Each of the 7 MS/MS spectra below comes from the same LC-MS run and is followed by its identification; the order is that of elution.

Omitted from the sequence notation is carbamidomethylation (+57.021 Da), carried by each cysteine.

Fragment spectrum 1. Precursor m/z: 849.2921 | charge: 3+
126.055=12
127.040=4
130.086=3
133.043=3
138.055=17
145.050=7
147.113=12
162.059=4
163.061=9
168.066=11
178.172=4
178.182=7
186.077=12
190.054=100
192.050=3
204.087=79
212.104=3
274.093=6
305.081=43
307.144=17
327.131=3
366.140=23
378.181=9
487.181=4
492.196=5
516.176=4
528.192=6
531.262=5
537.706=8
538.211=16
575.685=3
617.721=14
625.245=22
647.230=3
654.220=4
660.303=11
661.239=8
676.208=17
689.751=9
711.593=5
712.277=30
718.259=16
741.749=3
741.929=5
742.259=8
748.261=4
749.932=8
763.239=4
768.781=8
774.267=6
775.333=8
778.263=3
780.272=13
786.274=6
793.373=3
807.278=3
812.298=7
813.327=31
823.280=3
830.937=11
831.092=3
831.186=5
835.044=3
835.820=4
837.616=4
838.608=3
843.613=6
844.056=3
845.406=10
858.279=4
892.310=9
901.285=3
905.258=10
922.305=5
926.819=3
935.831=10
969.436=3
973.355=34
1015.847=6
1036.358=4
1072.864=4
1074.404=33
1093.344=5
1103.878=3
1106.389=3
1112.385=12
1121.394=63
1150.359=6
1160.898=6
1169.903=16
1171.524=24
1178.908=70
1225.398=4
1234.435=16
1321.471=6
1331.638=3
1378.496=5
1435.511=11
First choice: [Acetyl]-M[Oxidation]DPNCSCSTGGSCTCTSSCACK (prob. 99%)
PTMs: acetylation on the N-terminus and oxidation on M1 | Monoisotopic mass: 2544.8412 Da | Precursor error: +5.2 ppm | Source protein: Metallothionein-1 (Mt1, P02802) | Taxon: Mus musculus | Neutral mass: 2544.854 Da
Peak annotations: 147.11 y1, 307.14 y2, 378.18 y3, 538.21 y4, 625.25 y5, 712.28 y6, 813.33 y7, 973.36 y8, 487.18 y8^2, 1074.40 y9, 537.71 y9^2, 1234.44 y10, 617.72 y10^2, 1321.47 y11, 661.24 y11^2, 1378.50 y12, 689.75 y12^2, 1435.51 y13, 718.26 y13^2, 768.78 y14^2, 812.30 y15^2, 892.31 y16^2, 935.83 y17^2, 1015.85 y18^2, 1072.86 y19^2, 1121.39 y20^2, 1178.91 y21^2, 786.27 y21^3, 190.05 b1, 305.08 b2, 516.18 b4, 676.21 b5, 763.24 b6, 1225.40 b11, 130.09 y1-NH3, 926.82 y17-H2O^2, 1112.39 y20-H2O^2, 1169.90 y21-H2O^2, 905.26 b7-H2O, 1093.34 b9-H2O, 1150.36 b10-H2O, 162.06 a1, 843.61 precursor-NH3^3, 212.10 internal PN, 327.13 internal DPN, 133.04 immonium C(cam)

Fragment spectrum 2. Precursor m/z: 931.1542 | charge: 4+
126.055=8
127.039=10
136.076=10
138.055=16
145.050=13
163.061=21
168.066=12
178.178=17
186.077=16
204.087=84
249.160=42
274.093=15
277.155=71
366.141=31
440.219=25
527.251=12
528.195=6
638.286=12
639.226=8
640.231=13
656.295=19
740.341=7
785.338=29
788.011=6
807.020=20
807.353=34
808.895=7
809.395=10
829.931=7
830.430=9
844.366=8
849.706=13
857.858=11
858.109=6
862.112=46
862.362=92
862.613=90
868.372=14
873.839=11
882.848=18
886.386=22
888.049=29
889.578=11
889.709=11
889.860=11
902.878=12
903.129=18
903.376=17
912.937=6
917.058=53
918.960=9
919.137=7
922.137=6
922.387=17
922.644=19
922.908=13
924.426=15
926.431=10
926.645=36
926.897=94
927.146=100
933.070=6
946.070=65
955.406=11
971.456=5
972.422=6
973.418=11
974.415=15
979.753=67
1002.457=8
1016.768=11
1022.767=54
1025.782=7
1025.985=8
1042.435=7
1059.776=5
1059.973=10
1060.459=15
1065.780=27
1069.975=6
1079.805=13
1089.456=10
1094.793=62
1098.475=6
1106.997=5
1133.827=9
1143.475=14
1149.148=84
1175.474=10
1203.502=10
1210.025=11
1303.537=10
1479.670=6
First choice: IYYSEETSSDQGNEDEEEPKEASSSTELHSSEK (prob. 90%)
PTMs: none | Monoisotopic mass: 3720.5558 Da | Precursor error: +8.6 ppm | Source protein: 1-phosphatidylinositol 4,5-bisphosphate phosphodiesterase gamma-1 (Plcg1, Q62077) | Taxon: Mus musculus | Neutral mass: 3720.588 Da
Peak annotations: 808.90 y15^2, 1002.46 y18^2, 1059.97 y19^2, 788.01 y21^3, 1210.03 y22^2, 807.02 y22^3, 849.71 y23^3, 888.05 y24^3, 917.06 y25^3, 946.07 y26^3, 979.75 y27^3, 1022.77 y28^3, 1065.78 y29^3, 1094.79 y30^3, 1149.15 y31^3, 862.11 y31^4, 1203.50 y32^3, 902.88 y32^4, 277.16 b2, 440.22 b3, 527.25 b4, 656.30 b5, 785.34 b6, 886.39 b7, 973.42 b8, 1060.46 b9, 1175.47 b10, 1303.54 b11, 638.29 b5-H2O, 868.37 b7-H2O, 955.41 b8-H2O, 1042.44 b9-H2O, 249.16 a2, 926.65 precursor-H2O^4, 926.90 precursor-NH3^4, 136.08 immonium Y, 807.35 y22^3 M+1, 809.40 y15^2 M+1, 862.36 y31^4 M+1, 862.61 y31^4 M+2, 903.13 y32^4 M+1, 903.38 y32^4 M+2, 927.15 precursor-NH3^4 M+1

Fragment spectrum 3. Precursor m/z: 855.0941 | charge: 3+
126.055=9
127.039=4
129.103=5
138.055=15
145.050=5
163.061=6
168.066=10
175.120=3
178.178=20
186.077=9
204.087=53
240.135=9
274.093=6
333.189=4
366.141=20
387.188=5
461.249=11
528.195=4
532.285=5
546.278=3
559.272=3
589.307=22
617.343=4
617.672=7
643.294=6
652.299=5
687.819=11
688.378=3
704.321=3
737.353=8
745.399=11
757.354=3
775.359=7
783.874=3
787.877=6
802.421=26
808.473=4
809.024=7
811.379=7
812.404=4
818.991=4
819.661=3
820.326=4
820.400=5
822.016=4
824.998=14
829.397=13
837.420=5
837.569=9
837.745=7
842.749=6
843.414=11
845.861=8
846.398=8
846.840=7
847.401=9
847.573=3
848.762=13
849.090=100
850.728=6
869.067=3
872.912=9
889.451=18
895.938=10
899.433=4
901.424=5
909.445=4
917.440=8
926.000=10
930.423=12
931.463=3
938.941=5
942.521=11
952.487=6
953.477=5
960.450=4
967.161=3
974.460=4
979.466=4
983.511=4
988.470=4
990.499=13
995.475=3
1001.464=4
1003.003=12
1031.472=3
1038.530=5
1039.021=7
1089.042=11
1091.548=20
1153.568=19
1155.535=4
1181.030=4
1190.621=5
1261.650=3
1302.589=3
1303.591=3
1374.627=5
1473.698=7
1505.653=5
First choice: EKETATLNCQSSGSKPAAQLTWR (prob. 90%)
PTMs: only the fixed ones | Monoisotopic mass: 2562.2496 Da | Precursor error: +4.2 ppm | Source protein: Cell adhesion molecule 3 (Cadm3, Q99N28) | Taxon: Mus musculus | Neutral mass: 2562.260 Da
Peak annotations: 175.12 y1, 942.52 y8, 895.94 y16^2, 952.49 y17^2, 1003.00 y18^2, 1038.53 y19^2, 1089.04 y20^2, 1153.57 y21^2, 387.19 b3, 559.27 b5, 811.38 b15^2, 240.14 b2-H2O, 643.29 b6-NH3, 849.09 precursor-H2O^3

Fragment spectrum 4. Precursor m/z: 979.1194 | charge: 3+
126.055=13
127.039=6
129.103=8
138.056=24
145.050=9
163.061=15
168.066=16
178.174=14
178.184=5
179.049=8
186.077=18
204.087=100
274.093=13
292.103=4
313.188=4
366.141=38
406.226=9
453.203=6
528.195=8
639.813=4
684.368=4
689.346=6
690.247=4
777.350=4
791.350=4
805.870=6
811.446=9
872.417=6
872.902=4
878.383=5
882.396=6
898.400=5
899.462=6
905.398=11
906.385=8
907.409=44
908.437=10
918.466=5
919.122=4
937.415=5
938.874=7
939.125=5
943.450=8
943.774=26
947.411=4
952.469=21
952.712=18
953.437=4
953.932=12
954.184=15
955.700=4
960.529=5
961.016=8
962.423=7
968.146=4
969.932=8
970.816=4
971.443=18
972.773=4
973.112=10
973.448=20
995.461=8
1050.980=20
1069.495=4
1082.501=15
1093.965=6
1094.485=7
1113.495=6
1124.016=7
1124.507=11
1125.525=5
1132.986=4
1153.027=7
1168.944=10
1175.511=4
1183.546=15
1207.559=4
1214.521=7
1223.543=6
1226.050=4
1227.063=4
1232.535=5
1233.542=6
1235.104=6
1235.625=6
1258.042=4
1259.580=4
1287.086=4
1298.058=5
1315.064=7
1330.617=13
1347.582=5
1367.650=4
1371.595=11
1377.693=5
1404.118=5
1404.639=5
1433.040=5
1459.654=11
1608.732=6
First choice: KLVMNYSSSSQEMGDHQYTIICSEK (prob. 90%)
PTMs: only the fixed ones | Monoisotopic mass: 2934.3198 Da | Precursor error: +5.6 ppm | Source protein: Syntaxin-binding protein 5-like (Stxbp5l, Q5DQR4) | Taxon: Mus musculus | Neutral mass: 2934.336 Da
Peak annotations: 639.81 y10^2, 791.35 y13^2, 1175.51 y20^2, 1232.54 y21^2, 1298.06 y22^2, 1347.58 y23^2, 1404.12 y24^2, 1093.97 b19^2, 1287.09 b22^2, 1330.62 b23^2, 129.10 y1-H2O, 1124.51 y9-NH3, 1223.54 y21-H2O^2, 1207.56 b11-H2O, 973.11 precursor-H2O^3, 973.45 precursor-NH3^3

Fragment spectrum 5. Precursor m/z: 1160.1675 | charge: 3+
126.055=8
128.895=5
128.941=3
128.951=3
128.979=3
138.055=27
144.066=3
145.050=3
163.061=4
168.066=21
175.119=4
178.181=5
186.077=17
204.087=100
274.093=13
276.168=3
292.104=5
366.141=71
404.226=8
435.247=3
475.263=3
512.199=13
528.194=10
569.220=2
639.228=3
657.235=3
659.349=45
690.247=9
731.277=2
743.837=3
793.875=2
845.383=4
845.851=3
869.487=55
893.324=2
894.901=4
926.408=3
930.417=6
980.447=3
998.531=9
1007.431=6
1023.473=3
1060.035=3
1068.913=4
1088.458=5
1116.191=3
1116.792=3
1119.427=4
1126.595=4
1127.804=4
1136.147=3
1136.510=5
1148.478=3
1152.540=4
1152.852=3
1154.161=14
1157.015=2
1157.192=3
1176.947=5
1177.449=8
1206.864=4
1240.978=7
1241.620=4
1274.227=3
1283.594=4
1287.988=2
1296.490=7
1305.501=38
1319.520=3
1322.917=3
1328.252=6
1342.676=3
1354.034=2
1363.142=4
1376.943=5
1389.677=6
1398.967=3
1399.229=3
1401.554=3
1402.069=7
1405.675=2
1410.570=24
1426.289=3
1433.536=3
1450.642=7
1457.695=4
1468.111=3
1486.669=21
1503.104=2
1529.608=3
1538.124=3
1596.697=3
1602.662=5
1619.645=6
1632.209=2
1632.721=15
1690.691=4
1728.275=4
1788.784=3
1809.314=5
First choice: SQSELDDQHDYDSVASDEDTDQEPLPSAGATR (prob. 99%)
PTMs: none | Monoisotopic mass: 3477.4564 Da | Precursor error: +7.0 ppm | Source protein: ARF GTPase-activating protein GIT1 (Git1, Q68FF6) | Taxon: Mus musculus | Neutral mass: 3477.481 Da
Peak annotations: 175.12 y1, 276.17 y2, 404.23 y4, 475.26 y5, 659.35 y7, 869.49 y9, 435.25 y9^2, 998.53 y10, 1126.60 y11, 1241.62 y12, 1342.68 y13, 1457.70 y14, 793.88 y15^2, 1788.78 y17, 894.90 y17^2, 930.42 y18^2, 1023.47 y20^2, 1632.21 y30^2, 1433.54 b12, 1619.65 b14, 1690.69 b15, 845.85 b15^2, 1068.91 b19^2, 1119.43 b20^2, 1176.95 b21^2, 1240.98 b22^2, 1305.50 b23^2, 1354.03 b24^2, 1410.57 b25^2, 1538.12 b28^2, 512.20 b9-NH3^2, 569.22 b10-H2O^2, 1296.49 b23-H2O^2, 1401.55 b25-H2O^2, 1402.07 b25-NH3^2, 1529.61 b28-NH3^2, 1154.16 precursor-H2O^3, 1177.45 b21^2 M+1

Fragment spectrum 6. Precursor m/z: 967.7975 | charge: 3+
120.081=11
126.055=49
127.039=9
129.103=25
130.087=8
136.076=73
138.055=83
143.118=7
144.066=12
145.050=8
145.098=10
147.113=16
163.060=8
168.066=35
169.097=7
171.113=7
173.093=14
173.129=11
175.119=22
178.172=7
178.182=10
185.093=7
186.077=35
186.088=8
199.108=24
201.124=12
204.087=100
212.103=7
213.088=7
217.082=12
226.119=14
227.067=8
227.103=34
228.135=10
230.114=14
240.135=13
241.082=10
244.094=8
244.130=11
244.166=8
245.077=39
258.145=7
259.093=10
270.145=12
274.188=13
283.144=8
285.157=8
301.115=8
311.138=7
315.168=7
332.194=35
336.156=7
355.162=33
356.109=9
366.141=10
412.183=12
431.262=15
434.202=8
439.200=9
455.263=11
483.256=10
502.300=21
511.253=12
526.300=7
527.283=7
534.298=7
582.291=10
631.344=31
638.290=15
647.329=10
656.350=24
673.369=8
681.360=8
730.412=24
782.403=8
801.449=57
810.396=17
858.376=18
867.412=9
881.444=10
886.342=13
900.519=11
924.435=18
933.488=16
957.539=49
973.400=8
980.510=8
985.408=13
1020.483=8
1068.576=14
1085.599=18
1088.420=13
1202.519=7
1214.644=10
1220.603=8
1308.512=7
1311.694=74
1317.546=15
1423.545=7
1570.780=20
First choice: TAYSCYGTVSSLNGEPEQGVAVEAVGQK (prob. 99%)
PTMs: only the fixed ones | Monoisotopic mass: 2900.3498 Da | Precursor error: +7.2 ppm | Source protein: BOS complex subunit NOMO1 (Nomo1, Q6GQT9) | Taxon: Mus musculus | Neutral mass: 2900.371 Da
Peak annotations: 147.11 y1, 332.19 y3, 431.26 y4, 502.30 y5, 631.34 y6, 730.41 y7, 801.45 y8, 900.52 y9, 957.54 y10, 1085.60 y11, 1214.64 y12, 1311.69 y13, 656.35 y13^2, 173.09 b2, 336.16 b3, 129.10 y1-H2O, 130.09 y1-NH3, 258.15 y2-NH3, 315.17 y3-NH3, 1068.58 y11-NH3, 534.30 y11-H2O^2, 886.34 b8-H2O, 985.41 b9-H2O, 145.10 a2, 228.14 internal GVA, 285.16 internal LNG, 301.12 internal NGE, 355.16 internal PEQ, 412.18 internal PEQG, 511.25 internal PEQGV, 582.29 internal PEQGVA, 136.08 immonium Y

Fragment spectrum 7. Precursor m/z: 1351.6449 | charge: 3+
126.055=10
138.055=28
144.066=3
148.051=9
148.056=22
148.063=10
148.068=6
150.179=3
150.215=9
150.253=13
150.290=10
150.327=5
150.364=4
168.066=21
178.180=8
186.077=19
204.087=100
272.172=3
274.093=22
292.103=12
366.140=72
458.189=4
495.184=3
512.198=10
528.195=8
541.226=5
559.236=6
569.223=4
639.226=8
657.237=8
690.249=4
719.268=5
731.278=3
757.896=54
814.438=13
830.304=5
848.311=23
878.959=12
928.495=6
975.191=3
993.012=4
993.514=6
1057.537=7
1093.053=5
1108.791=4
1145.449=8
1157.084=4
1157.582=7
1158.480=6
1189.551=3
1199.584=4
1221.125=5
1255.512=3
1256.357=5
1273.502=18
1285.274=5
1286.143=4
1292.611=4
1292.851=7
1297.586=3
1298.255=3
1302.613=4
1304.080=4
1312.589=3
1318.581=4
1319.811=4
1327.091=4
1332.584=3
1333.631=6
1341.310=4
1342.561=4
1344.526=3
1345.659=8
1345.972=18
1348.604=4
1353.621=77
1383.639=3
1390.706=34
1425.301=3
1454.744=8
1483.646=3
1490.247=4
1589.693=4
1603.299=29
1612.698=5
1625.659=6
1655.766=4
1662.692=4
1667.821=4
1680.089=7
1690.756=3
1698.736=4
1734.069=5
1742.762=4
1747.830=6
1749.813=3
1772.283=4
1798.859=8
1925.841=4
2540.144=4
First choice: EAQETCEPEAQPLEQGAAEEVELPGTEERPVLSSQSK (prob. 90%)
PTMs: only the fixed ones | Monoisotopic mass: 4051.8804 Da | Precursor error: +8.0 ppm | Source protein: Rho GTPase-activating protein 32 (Arhgap32, Q811P8) | Taxon: Mus musculus | Neutral mass: 4051.913 Da
Peak annotations: 757.90 y14^2, 814.44 y15^2, 878.96 y16^2, 928.50 y17^2, 993.01 y18^2, 1057.54 y19^2, 1093.05 y20^2, 1157.08 y22^2, 1221.13 y23^2, 1390.71 y26^2, 1454.74 y27^2, 1490.25 y28^2, 1603.30 y30^2, 1667.82 y31^2, 1747.83 y32^2, 458.19 b4, 559.24 b5, 719.27 b6, 848.31 b7, 1145.45 b10, 1273.50 b11, 1483.65 b13, 541.23 b5-H2O, 830.30 b7-H2O, 1345.97 precursor-NH3^3, 993.51 y18^2 M+1, 1157.58 y22^2 M+1

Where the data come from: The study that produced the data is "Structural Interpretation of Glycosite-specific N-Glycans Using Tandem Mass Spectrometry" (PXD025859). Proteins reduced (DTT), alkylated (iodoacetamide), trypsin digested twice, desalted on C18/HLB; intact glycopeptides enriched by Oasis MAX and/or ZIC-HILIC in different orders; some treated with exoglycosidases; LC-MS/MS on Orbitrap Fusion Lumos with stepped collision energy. Recorded for this sample: organism: Mus musculus; material: brain; treatment: untreated; extract: MAX glycopeptide enrichment. Protease for the digest: trypsin. Instrument: Orbitrap Fusion Lumos; fragmentation: HCD.